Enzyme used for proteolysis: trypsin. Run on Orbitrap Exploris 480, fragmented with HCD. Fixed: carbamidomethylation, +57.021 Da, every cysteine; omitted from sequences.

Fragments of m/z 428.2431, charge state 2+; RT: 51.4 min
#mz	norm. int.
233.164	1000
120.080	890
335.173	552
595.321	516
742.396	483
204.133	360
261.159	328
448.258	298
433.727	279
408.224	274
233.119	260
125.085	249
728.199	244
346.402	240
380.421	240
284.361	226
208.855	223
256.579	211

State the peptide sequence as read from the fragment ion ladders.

Since the precursor at m/z 428.2431 has charge 2+, its neutral mass is 854.472 Da.

y ladder (C-terminus first), start = water + proton (19.018):
y2 204.133: +185.115 = tentatively G + K, order unknown
y3 335.173: +131.040 = M
y4 448.258: +113.085 = L/I
y5 595.321: +147.063 = F
y6 742.396: +147.075 = F
Gap from the last y ion to MH+: 113.08 = L/I

b series (read from the N-terminus; start 1.007, a proton):
b2 261.159: +260.152 = tentatively F + L/I, order unknown
b3 408.224: +147.065 = F

Putting the steps together: LFFLM[185.115]. This is not a full sequence. Read L as L or I.

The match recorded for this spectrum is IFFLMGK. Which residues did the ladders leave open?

- GK: calculated 185.116, observed 185.115
Total: 854.472 Da calculated, 854.472 Da from the precursor.

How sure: 99%
Interpreted peaks: {"120.080": "Imm-F", "204.133": "y2", "233.164": "a2", "261.159": "b2", "335.173": "y3", "408.224": "b3", "448.258": "y4", "595.321": "y5", "742.396": "y6"}